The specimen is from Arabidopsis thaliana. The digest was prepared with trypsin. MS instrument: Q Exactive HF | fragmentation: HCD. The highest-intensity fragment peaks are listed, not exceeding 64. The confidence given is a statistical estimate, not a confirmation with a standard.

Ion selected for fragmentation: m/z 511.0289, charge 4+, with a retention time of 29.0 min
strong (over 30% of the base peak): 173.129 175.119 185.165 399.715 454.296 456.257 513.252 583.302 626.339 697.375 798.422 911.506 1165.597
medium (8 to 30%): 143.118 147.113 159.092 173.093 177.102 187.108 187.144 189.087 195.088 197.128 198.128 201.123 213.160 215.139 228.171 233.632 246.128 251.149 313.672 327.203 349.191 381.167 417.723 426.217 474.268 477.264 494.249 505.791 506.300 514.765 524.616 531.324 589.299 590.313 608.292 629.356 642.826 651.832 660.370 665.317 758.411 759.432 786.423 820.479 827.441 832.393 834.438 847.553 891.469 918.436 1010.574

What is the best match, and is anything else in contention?
VKAVTSGDC[Carbamidomethyl]LVITALSHNR, 99%

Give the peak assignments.
798.422 is y7; 513.252 is y4; 697.375 is y6; 175.119 is y1; 399.715 is y7(2+); 626.339 is y5; 911.506 is y8; 456.257 is y8(2+); 758.411 is b8; 505.791 is y9(2+); 918.436 is b9; 426.217 is y3; 313.672 is y5(2+); 349.191 is y6(2+); 1010.574 is y9; 228.171 is b2

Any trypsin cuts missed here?
Number missed: 1, directly after K2.